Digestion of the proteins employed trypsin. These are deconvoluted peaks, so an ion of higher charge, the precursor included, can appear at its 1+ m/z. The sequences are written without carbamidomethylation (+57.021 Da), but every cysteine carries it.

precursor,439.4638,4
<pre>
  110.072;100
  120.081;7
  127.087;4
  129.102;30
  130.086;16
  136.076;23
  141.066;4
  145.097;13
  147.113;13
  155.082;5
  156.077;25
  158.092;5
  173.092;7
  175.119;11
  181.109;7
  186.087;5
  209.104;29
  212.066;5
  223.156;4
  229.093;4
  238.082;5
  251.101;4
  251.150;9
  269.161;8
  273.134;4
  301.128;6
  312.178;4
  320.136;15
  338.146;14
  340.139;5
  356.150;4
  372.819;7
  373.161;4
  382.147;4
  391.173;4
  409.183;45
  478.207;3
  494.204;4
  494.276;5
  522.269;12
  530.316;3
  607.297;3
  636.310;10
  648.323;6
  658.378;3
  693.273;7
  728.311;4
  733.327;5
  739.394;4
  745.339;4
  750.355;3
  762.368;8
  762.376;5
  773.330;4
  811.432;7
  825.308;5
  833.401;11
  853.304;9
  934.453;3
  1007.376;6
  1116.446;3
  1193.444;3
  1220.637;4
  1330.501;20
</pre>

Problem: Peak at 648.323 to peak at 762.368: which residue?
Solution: With a residue mass of 114.043, asparagine (N) matches the gap of 114.045.

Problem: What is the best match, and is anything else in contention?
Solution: HAEALNNATANNQHLH
Estimated probability: 0.99

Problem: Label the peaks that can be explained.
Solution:
- y(1), 156.077
- y(2), 269.161
- y(3)+++, 136.076
- y(5), 648.323
- y(6), 762.368
- y(7), 833.401
- y(8), 934.453
- b(2), 209.104
- b(3), 338.146
- b(4), 409.183
- b(5), 522.269
- b(6), 636.310
- b(7), 750.355
- y(2)-H2O, 251.150
- y(6)-NH3, 745.339
- b(3)-H2O, 320.136
- b(4)-H2O, 391.173
- b(7)-NH3, 733.327
- a(2), 181.109
- a(5), 494.276
- internal AT-CO, 145.097
- internal AT-H2O, 155.082
- internal NA-CO, 158.092
- internal AT, 173.092
- internal NA, 186.087
- internal NN, 229.093
- immonium H, 110.072